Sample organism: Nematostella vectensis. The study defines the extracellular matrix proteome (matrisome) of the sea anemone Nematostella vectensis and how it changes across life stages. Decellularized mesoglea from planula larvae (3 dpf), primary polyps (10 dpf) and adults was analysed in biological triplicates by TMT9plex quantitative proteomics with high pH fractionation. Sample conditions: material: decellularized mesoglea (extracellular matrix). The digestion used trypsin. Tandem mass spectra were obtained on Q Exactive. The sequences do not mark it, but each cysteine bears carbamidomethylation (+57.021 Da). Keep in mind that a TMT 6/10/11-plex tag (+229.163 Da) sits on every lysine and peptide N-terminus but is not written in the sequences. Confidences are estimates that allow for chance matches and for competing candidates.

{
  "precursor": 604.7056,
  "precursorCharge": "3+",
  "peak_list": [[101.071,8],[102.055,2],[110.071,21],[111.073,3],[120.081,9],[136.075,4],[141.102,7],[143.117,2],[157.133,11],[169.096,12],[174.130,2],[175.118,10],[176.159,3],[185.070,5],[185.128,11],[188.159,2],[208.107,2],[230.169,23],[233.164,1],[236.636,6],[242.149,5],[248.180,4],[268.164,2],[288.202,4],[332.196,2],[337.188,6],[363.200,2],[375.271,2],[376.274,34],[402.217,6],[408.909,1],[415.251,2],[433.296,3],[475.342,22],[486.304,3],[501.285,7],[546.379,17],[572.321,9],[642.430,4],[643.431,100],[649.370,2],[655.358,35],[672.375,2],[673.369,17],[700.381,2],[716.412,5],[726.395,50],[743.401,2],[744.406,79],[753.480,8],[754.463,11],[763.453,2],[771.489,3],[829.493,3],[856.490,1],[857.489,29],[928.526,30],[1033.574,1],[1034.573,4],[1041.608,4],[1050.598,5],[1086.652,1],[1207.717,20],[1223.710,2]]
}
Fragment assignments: 376.274 (y1); 475.342 (y2); 546.379 (y3); 643.431 (y4); 771.489 (y5); 763.453 (y13^2); 402.217 (b2); 501.285 (b3); 572.321 (b4); 673.369 (b5); 744.406 (b6); 857.489 (b7); 928.526 (b8); 1041.608 (b9); 754.463 (y5-NH3); 655.358 (b5-H2O); 726.395 (b6-H2O); 716.412 (a6); 829.493 (a7); 141.102 (PA-CO internal); 157.133 (AI-CO internal); 169.096 (PA internal); 185.128 (AI internal); 242.149 (LQ internal); 268.164 (PAV internal); 101.071 (imm(Q)); 230.169 (tag ion)
Matches:
#1 GDVATAIALQPAVK - 99%
PTMs: only the fixed ones; Calculated monoisotopic mass: 1811.0922 Da; Precursor mass error: +1.5 ppm; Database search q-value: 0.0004; Species: Nematostella vectensis